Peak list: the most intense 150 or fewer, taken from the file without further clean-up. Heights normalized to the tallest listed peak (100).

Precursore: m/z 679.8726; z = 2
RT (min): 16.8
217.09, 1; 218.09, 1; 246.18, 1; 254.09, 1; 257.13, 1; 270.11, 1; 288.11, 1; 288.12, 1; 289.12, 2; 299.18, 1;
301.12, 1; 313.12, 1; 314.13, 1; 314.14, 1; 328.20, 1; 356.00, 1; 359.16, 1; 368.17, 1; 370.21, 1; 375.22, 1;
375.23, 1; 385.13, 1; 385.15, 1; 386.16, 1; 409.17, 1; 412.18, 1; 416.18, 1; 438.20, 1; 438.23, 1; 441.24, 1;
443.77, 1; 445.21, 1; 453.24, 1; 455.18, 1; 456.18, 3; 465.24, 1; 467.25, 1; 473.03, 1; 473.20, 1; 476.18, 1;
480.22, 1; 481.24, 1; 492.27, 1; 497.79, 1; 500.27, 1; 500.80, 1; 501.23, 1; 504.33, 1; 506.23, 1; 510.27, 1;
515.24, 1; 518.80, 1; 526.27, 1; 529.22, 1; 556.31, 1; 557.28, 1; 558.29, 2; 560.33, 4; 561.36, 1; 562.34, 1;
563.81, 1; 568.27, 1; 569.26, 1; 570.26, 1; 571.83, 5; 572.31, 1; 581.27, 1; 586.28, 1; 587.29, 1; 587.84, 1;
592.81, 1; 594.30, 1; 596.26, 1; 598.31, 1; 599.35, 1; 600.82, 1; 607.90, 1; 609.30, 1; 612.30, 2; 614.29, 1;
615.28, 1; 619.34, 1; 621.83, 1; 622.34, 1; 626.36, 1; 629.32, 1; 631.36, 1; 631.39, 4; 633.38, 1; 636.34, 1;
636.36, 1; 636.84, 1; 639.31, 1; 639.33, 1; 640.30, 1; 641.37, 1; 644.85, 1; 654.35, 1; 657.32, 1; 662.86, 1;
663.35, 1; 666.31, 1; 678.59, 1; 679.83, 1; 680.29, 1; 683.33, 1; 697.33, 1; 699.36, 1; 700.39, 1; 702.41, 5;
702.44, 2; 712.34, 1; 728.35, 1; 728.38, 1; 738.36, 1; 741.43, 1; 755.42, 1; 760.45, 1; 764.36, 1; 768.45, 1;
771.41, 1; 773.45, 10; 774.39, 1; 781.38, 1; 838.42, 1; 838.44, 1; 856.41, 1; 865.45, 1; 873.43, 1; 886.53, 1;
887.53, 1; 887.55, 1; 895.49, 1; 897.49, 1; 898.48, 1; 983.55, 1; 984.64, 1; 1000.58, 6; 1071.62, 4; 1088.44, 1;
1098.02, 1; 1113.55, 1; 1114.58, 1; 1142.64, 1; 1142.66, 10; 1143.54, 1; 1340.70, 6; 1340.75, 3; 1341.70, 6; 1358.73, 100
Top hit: SEAANLAAAGKEVK
Conf.: 90%
Modifications: none; Monoisotopic mass: 1357.7201 Da; Cleavages seen: 11 of 13; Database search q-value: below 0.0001; Protein match: ATP synthase F(1) complex subunit gamma, mitochondrial (ATP5F1C, P05631); Species: Bos taurus; Precursor neutral mass: 1357.731 Da
What each peak is: 246.18 y_2, 257.13 AAN internal, 270.11 b_3-H2O, 288.12 b_3, 328.20 AAGK internal, 359.16 b_4, 375.23 y_3, 443.77 y_9++, 455.18 b_5-H2O, 456.18 b_5-NH3, 473.20 b_5, 492.27 y_10-NH3++, 500.80 y_10++, 557.28 b_12++, 558.29 a_6, 568.27 b_6-H2O, 569.26 b_6-NH3, 571.83 y_12++, 586.28 b_6, 598.31 b_13-NH3++, 629.32 a_7, 631.39 y_6, 636.36 y_13++, 639.31 b_7-H2O, 640.30 b_7-NH3, 657.32 b_7, 702.41 y_7, 728.35 b_8, 773.45 y_8, 781.38 b_9-H2O, 838.42 b_10-H2O, 856.41 b_10, 886.53 y_9, 983.55 y_10-NH3, 1000.58 y_10, 1071.62 y_11, 1113.55 b_12, 1142.66 y_12, 1358.73 precursor

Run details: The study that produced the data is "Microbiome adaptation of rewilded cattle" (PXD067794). The sample analysed here came from Bos taurus. Conditions of this sample: material: feces; setting: rewilded free-ranging herd, forest and coastal foraging; extract: microbial cell protein, in-gel tryptic digest. Cleaved with trypsin. Spectra from timsTOF Pro.